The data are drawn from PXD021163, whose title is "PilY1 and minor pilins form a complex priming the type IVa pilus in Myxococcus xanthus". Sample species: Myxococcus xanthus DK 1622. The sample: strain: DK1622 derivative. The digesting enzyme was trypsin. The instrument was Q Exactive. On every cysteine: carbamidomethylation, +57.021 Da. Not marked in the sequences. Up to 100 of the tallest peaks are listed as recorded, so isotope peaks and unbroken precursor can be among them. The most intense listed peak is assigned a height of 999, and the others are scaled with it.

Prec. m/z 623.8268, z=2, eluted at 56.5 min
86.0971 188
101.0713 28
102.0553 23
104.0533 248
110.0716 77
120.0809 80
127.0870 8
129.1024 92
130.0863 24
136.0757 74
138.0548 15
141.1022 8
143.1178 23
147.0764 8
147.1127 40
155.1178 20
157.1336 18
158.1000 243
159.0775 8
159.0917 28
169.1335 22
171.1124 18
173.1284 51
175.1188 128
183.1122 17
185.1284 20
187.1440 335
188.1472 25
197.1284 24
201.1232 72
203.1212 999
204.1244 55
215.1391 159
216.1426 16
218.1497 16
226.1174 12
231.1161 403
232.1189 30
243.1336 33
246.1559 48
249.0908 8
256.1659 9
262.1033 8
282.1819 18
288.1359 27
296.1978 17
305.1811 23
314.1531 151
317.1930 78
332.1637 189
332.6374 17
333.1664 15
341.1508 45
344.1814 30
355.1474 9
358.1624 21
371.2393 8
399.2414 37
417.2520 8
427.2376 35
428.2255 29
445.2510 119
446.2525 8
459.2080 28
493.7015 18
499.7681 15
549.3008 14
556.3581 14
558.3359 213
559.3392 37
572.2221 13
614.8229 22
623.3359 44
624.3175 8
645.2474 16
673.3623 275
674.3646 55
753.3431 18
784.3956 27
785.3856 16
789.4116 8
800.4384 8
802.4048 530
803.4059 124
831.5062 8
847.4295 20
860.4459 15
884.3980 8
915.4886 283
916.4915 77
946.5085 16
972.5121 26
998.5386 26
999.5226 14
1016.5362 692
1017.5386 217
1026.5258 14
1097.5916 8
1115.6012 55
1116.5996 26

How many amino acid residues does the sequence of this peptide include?
Residue count: 11.

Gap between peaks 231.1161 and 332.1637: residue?
gap=101.0476; residue=threonine (T); residue mass=101.0477

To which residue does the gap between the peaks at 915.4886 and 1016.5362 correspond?
Measured gap 101.0476 versus residue mass 101.0477: a match to threonine (T).

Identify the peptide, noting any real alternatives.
{"MVTLEDIQAAR": "firm"}

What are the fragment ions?
203.1212: a2 | 1016.5362: y9 | 802.4048: b7 | 231.1161: b2 | 187.1440: internal TL-CO | 915.4886: y8 | 673.3623: y6 | 104.0533: imm(M) | 1017.5386: y9 isotope | 558.3359: y5 | 332.1637: b3 | 86.0971: imm(L/I) | 215.1391: internal TL | 314.1531: b3-H2O | 175.1188: y1 | 803.4059: b7 isotope | 445.2510: b4 | 317.1930: y3 | 916.4915: y8 isotope | 201.1232: internal VT | 204.1244: a2 isotope | 674.3646: y6 isotope | 1115.6012: y10 | 173.1284: internal VT-CO | 246.1559: y2 | 559.3392: y5 isotope | 427.2376: b4-H2O | 243.1336: internal LE | 232.1189: b2 isotope | 344.1814: internal TLE | 428.2255: y4-NH3 | 101.0713: imm(Q) | 459.2080: internal TLED | 784.3956: b7-H2O | 1116.5996: y10 isotope | 188.1472: internal TL-CO isotope | 197.1284: internal TL-H2O | 102.0553: imm(E) | 614.8229: prec-H2O++ | 358.1624: internal LED | 183.1122: internal VT-H2O | 216.1426: internal TL isotope | 785.3856: y7-NH3 | 333.1664: b3 isotope | 499.7681: y9-H2O++ | 549.3008: y10-H2O++ | 417.2520: a4 | 1097.5916: y10-H2O | 446.2525: b4 isotope

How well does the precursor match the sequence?
Calculation gives m/z 623.8266, hence an error of +0.3 ppm.

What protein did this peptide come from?
Threonine dehydratase (ilvA, Q1D012), residues 1 to 11.

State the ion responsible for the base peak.
The ion a2 accounts for m/z 203.1212: the first 2 residues (MV), charge 1+, minus CO.

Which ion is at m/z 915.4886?
m/z 915.4886 is identified as y8, representing the last 8 residues (LEDIQAAR), charge 1+.